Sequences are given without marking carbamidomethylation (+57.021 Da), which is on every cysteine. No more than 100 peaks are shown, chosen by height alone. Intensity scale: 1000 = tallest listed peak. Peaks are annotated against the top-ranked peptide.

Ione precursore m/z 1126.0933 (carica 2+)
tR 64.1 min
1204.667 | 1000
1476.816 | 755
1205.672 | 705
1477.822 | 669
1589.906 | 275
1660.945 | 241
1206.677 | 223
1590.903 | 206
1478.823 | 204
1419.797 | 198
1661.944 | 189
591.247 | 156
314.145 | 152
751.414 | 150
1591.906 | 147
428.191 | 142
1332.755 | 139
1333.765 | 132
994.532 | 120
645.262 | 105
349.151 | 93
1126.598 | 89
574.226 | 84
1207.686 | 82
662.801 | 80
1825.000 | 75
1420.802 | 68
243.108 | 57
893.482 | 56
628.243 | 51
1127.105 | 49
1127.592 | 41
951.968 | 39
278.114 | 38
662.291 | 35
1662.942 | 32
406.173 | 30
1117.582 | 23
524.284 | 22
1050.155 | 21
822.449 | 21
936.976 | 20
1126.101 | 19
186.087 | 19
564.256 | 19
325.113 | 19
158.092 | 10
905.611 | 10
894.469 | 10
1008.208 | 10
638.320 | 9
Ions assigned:
524.284 y4
638.320 y5
751.414 y6
822.449 y7
893.482 y8
994.532 y9
1204.667 y11
1332.755 y12
1419.797 y13
1476.816 y14
1589.906 y15
1660.945 y16
186.087 b2
314.145 b3
428.191 b4
591.247 b5
662.291 b6
574.226 b5-NH3
645.262 b6-NH3
158.092 a2
1117.582 prec-NH3^2
1126.101 prec^2
243.108 int QN
278.114 int NY
349.151 int NYA
406.173 int QNY
1205.672 y11 isotope
1206.677 y11 2nd isotope
1207.686 y11 3rd isotope
1333.765 y12 isotope
1420.802 y13 isotope
1477.822 y14 isotope
1478.823 y14 2nd isotope
1590.903 y15 isotope
1591.906 y15 2nd isotope
1661.944 y16 isotope
1662.942 y16 2nd isotope
Best candidate: NAQNYAIGSKPLTAALNVYSR (99%)
Calculated mass: 2250.1757 Da; Mass error: -1.6 ppm; Intensity explained: 93%; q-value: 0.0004; Neutral mass: 2250.172 Da

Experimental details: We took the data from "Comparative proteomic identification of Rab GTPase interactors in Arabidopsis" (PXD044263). Material from Arabidopsis thaliana was analysed. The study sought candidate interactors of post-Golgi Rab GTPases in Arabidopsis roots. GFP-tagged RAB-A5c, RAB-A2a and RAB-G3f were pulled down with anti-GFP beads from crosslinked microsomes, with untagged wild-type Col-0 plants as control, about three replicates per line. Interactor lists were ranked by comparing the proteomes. Conditions of this sample: strain: Col-0; material: roots; treatment: naphthyl acetic acid; dose: 5 µM; time: 3 days after treatment (17 days growth); medium: 0.3x Murashige and Skoog, 1% sucrose, liquid; extract: anti-GFP co-immunoprecipitation of crosslinked microsomes. Protease for the digest: trypsin. Tandem mass spectra were obtained on Q Exactive.